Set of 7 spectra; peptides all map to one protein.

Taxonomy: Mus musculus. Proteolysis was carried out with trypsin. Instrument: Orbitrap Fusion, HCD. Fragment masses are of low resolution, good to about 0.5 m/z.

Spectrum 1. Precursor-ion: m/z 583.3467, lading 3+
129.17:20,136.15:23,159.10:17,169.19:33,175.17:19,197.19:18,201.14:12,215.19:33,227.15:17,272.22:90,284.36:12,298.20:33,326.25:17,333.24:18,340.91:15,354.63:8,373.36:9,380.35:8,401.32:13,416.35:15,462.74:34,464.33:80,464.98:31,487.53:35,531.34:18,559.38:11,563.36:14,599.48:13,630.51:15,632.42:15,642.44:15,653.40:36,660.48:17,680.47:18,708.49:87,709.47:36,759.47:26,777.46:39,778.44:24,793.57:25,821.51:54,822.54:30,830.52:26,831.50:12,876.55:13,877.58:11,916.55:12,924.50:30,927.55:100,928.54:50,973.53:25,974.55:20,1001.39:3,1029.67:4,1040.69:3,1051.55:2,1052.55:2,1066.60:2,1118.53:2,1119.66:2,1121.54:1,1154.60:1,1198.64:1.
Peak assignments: y1 +R = 175.17; y3 +KI = 416.35; y4 +D = 531.34; y5 +V = 630.51; y6 +E = 759.47; y6^2 = 380.35; y7 +A = 830.52; y8 +P = 927.55; y8^2 = 464.33; y9 +I = 1040.69; b3 +LRM = 401.32; b3^2 = 201.14; b5^2 +PP = 298.20; b6 +L = 708.49; b7 +I = 821.51; a6 = 680.47; b6+i = 709.47; b7+i = 822.54; y7+i = 831.50; y8+i = 928.54
First choice: LRMPPLIPAEVDKIR, very strong, 99%

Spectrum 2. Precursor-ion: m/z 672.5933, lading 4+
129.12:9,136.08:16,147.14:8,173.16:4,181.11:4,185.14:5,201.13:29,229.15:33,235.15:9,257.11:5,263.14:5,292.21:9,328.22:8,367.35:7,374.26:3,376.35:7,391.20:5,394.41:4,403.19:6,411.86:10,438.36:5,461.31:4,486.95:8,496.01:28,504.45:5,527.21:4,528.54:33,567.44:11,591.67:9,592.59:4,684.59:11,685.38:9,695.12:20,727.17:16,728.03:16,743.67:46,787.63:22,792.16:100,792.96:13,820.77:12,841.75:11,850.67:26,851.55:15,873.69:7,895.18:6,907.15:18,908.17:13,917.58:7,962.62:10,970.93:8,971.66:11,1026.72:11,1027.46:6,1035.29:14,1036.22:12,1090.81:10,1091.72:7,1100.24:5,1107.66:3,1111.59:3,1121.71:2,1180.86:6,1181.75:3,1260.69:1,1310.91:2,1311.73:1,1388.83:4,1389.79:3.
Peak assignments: y1 +K = 147.14; y3 +ML = 391.20; y4 +L = 504.45; y11 = 1310.91; y14^2 +EME = 850.67; y14^3 = 567.44; y15^2 +I = 907.15; y16^2 +Q = 970.93; y17^2 +Q = 1035.29; y19^2 +YQ = 1180.86; y19^3 = 787.63; y20^3 +V = 820.77; b2 +VE = 229.15; b3 +V = 328.22; y1-18 = 129.12; a2 = 201.13; immonium Y = 136.08; y11+i = 1311.73
First choice: VEVYQQQIEMEKLNHQGELMLK, very strong, 99%

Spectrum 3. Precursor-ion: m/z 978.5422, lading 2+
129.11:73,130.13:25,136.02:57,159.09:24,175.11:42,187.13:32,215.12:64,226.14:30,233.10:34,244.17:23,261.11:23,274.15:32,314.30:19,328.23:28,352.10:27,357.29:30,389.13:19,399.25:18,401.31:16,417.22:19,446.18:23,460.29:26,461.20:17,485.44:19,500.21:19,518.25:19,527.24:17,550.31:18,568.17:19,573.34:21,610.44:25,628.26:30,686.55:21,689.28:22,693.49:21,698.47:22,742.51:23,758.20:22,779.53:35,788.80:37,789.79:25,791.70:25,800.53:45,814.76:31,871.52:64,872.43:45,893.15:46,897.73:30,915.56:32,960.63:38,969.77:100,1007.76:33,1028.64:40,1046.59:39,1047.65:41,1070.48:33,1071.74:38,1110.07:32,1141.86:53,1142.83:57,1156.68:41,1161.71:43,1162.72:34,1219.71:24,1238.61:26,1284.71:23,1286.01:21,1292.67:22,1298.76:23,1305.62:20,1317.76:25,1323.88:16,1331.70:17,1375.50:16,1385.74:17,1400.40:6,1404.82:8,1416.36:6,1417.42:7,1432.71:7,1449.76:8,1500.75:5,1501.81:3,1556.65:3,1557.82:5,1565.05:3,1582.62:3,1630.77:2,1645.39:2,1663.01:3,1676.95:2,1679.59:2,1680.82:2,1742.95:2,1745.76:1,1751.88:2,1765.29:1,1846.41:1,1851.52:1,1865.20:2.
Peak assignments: y1 +R = 175.11; y2 +V = 274.15; y4 +GE = 460.29; y5 +L = 573.34; y6 +L = 686.55; y7 +N = 800.53; y8 +D = 915.56; y9 +L = 1028.64; y10 +K = 1156.68; y11 +Q = 1284.71; y12 +T = 1385.74; y12^2 = 693.49; y13 +D = 1500.75; y14 +G = 1557.82; y14^2 = 779.53; y16^2 +LA = 871.52; b2 +TL = 215.12; b3 +L = 328.23; b4 +A = 399.25; a2 = 187.13; precursor-18^2 = 969.77; y13+i = 1501.81
First choice: TLLAGDTQKLDNLLGEVR, very strong, 99%

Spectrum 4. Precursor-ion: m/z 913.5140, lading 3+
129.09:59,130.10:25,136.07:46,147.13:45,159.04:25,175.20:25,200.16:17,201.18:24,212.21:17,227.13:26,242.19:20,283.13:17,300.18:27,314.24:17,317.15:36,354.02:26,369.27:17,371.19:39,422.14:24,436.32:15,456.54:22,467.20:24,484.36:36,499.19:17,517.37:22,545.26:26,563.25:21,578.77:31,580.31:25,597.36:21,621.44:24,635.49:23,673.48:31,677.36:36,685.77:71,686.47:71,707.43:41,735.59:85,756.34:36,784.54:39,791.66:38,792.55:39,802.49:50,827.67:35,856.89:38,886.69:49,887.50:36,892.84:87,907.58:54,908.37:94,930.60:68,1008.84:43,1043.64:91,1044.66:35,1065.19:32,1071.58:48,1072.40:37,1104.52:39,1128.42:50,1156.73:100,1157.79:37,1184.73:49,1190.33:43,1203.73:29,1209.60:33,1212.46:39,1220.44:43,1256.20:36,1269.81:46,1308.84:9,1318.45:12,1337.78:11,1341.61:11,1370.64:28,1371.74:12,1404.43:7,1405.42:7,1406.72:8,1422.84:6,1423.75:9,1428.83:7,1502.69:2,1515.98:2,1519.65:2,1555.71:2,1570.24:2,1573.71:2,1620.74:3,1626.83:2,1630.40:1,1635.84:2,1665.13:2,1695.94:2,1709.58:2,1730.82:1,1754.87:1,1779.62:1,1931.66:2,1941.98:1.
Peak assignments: y1 +K = 147.13; y3 +GI = 317.15; y3^2 = 159.04; y5 +LD = 545.26; y6 +K = 673.48; y7 +E = 802.49; y8 +Q = 930.60; y9 +I = 1043.64; y10 +L = 1156.73; y11 +L = 1269.81; y11^2 = 635.49; y14 +EEV = 1626.83; y16^2 +TG = 892.84; y19^2 +KQT = 1071.58; y20^2 +L = 1128.42; y21^2 +L = 1184.73; y22^2 +A = 1220.44; y23^3 +Q = 856.89; b3 +NGQ = 300.18; b4 +A = 371.19; b5 +L = 484.36; b6 +L = 597.36; b12^2 = 621.44; b13 +E = 1370.64; b13^2 = 685.77; b14^2 +V = 735.59; b16 +LL = 1695.94; y1-18 = 129.09; y2-18 = 242.19; b3-17 = 283.13; b5-17 = 467.20; b6-17 = 580.31; b7-18 = 707.43; precursor-18^3 = 907.58; y9+i = 1044.66; y10+i = 1157.79; b13+i = 1371.74
First choice: NGQALLKQTTGEEVLLIQEKLDGIK, very strong, 99%

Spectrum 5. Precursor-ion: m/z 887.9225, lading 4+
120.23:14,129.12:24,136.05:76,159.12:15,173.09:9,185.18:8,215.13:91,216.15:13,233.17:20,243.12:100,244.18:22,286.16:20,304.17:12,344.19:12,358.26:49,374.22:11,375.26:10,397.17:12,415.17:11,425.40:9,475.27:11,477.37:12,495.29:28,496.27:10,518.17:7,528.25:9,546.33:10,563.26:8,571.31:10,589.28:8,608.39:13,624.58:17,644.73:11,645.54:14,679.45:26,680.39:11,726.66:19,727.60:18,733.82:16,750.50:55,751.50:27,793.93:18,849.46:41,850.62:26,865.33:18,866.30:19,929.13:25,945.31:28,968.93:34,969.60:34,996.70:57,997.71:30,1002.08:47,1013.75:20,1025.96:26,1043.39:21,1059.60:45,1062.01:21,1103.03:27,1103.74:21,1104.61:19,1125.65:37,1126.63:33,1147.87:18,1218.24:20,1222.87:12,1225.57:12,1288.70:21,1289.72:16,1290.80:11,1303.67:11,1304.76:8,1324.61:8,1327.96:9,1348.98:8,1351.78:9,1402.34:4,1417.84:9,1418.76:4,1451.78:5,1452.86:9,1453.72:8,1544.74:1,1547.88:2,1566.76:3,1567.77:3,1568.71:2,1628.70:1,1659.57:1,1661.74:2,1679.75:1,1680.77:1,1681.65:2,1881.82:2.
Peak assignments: y3 +PNK = 358.26; y4 +H = 495.29; y5 +L = 608.39; y6 +A = 679.45; y7 +A = 750.50; y8 +V = 849.46; y8^2 = 425.40; y9 +F = 996.70; y10 +E = 1125.65; y10^2 = 563.26; y11 +Y = 1288.70; y12 +Y = 1451.78; y12^2 = 726.66; y13 +D = 1566.76; y24^3 = 945.31; y25^2 +A = 1452.86; y25^3 = 968.93; y26^3 +V = 1002.08; y28^3 +TA = 1059.60; y29^3 +M = 1103.03; b2 +LE = 243.12; b3 +M = 374.22; b4 +T = 475.27; b5 +A = 546.33; y1-18 = 129.12; y4-18 = 477.37; b5-18 = 528.25; a2 = 215.13; a5 = 518.17; immonium F = 120.23; immonium Y = 136.05; y4+i = 496.27; y6+i = 680.39; y7+i = 751.50; y8+i = 850.62; y9+i = 997.71; y10+i = 1126.63; y11+i = 1289.72; y13+i = 1567.77
First choice: LEMTAVADIFDRDGDGYIDYYEFVAALHPNK, very strong, 99%

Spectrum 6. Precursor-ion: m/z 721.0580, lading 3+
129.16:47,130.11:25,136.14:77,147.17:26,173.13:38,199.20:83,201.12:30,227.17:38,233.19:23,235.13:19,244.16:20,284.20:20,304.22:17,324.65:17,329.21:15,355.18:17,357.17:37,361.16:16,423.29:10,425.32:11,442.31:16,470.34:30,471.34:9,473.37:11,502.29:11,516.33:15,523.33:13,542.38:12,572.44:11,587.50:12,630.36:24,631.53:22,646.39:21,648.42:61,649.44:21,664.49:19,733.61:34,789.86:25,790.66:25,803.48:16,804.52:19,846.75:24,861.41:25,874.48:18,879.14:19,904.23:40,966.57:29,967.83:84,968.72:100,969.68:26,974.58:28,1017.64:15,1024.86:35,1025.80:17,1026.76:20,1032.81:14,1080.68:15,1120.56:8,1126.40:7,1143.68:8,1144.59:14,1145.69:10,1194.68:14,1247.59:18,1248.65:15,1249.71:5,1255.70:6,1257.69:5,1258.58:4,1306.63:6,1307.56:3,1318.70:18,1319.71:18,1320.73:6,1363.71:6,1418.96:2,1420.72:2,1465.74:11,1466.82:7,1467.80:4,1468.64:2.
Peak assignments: y1 +K = 147.17; y10 = 1144.59; y11 +C = 1247.59; y12 +A = 1318.70; y13 +F = 1465.74; y13^2 = 733.61; y14^2 +I = 789.86; y15^2 +L = 846.75; y16^2 +D = 904.23; y18^2 +GA = 967.83; y19^2 +L = 1024.86; b2 +IL = 227.17; b3 +G = 284.20; b4 +A = 355.18; b5 +D = 470.34; b10 = 1017.64; y1-18 = 129.16; a2 = 199.20; a5 = 442.31; b5+i = 471.34; y10+i = 1145.69; y11+i = 1248.65; y12+i = 1319.71; y13+i = 1466.82
First choice: ILGADLIFACGETEKPEVKK, very strong, 99%

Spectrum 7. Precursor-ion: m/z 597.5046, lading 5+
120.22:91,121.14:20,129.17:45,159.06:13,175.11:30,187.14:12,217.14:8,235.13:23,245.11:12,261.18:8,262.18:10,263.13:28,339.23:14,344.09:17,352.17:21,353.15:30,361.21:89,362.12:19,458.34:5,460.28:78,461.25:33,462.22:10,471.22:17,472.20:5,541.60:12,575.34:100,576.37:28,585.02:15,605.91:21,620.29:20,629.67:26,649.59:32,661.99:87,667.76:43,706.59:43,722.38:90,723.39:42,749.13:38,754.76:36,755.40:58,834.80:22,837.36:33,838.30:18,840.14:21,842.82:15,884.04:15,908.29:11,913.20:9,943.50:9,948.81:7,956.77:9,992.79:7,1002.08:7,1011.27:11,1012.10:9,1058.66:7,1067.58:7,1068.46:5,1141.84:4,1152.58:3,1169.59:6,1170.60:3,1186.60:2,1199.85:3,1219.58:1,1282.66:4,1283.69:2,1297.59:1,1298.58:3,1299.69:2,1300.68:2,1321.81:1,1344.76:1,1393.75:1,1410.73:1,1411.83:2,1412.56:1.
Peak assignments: y1 +R = 175.11; y2 +W = 361.21; y3 +V = 460.28; y4 +D = 575.34; y5 +F = 722.38; y6 +D = 837.36; y9 +ANF = 1169.59; b4 = 471.22; b10^2 = 585.02; b11 +E = 1297.59; b11^2 = 649.59; b12 +L = 1410.73; b16^2 = 943.50; b16^3 = 629.67; b17^3 +N = 667.76; b19^3 +FD = 754.76; y2-17 = 344.09; y9-17 = 1152.58; y10-18 = 1298.58; b3-17 = 339.23; b15^3 or y14^3 = 605.91; b14^2 or y13-18^2 = 834.80; b15^2 or y14^2 = 908.29; immonium F = 120.22; immonium W = 159.06; y2+i = 362.12; y3+i = 461.25; b4+i = 472.20; y4+i = 576.37; y5+i = 723.39; y6+i = 838.30; y9+i = 1170.60
First choice: KLNDALDRLEELKEFANFDFDVWR, very strong, 99%

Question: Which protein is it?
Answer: Microtubule-actin cross-linking factor 1, isoforms 6/7 (Macf1, Q69ZZ9).